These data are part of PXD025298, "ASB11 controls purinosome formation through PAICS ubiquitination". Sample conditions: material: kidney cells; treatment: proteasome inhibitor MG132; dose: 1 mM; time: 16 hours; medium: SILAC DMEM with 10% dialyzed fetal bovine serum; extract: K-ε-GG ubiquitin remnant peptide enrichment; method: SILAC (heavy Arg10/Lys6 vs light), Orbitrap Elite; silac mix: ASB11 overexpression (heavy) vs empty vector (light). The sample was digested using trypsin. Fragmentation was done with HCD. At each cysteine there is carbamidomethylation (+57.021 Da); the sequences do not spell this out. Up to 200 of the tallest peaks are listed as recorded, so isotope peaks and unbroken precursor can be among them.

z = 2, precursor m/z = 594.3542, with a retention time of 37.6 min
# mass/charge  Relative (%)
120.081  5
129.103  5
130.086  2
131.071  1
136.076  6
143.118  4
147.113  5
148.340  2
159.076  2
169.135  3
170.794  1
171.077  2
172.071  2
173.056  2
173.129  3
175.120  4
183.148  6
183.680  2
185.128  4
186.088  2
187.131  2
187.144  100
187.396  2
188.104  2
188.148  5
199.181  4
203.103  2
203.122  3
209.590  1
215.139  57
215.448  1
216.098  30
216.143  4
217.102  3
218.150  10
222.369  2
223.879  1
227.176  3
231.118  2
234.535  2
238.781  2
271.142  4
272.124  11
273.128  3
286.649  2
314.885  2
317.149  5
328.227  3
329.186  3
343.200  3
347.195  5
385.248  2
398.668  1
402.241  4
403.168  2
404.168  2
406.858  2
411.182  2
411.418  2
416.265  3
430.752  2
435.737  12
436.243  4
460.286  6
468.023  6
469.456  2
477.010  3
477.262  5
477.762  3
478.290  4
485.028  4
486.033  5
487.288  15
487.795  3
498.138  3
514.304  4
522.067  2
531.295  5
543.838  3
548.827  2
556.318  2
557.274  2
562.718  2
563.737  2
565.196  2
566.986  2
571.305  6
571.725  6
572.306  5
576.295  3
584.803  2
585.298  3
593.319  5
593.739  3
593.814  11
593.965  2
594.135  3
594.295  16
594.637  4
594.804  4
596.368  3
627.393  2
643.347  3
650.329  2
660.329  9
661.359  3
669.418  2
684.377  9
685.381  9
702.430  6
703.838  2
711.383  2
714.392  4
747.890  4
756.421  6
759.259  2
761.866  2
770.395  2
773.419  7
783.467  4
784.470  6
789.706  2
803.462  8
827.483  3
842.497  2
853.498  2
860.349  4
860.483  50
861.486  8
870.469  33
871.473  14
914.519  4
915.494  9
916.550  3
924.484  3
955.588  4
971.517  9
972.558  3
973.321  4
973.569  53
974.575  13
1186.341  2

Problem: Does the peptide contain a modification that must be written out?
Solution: Yes, modified as follows: a diglycine remnant of ubiquitin on K6.

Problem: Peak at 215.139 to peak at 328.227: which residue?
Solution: Gap 113.088: leucine or isoleucine (L/I), residue mass 113.084.

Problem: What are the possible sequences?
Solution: TLLGTK(gg)LEAK [almost certain, 99%]

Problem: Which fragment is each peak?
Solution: y1 = 147.113 | y2 = 218.150 | y3 = 347.195 | y4 = 460.286 | y5 = 702.430 | y6 = 803.462 | y6(2+) = 402.241 | y7 = 860.483 | y7(2+) = 430.752 | y8 = 973.569 | y8(2+) = 487.288 | y9(2+) = 543.838 | b2 = 215.139 | b3 = 328.227 | b4 = 385.248 | y1-H2O = 129.103 | y1-NH3 = 130.086 | y3-H2O = 329.186 | y5-NH3 = 685.381 | y5-NH3(2+) = 343.200 | y7-H2O = 842.497 | y8-H2O = 955.588 | y8-H2O(2+) = 478.290 | b8-NH3(2+) = 477.262 | a2 = 187.144 | internal-GT = 159.076 | internal-LL-CO = 199.181 | internal-LL = 227.176 | internal-LGTK(gg) = 514.304 | internal-K(gg)LEA = 556.318 | a2 isotope = 188.148 | b2 isotope = 216.143 | b8-NH3(2+) isotope = 477.762 | y8(2+) isotope = 487.795 | y7 isotope = 861.486 | y8 isotope = 974.575

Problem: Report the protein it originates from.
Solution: TNF receptor-associated factor 2 (TRAF2, Q12933), residues 22 to 31.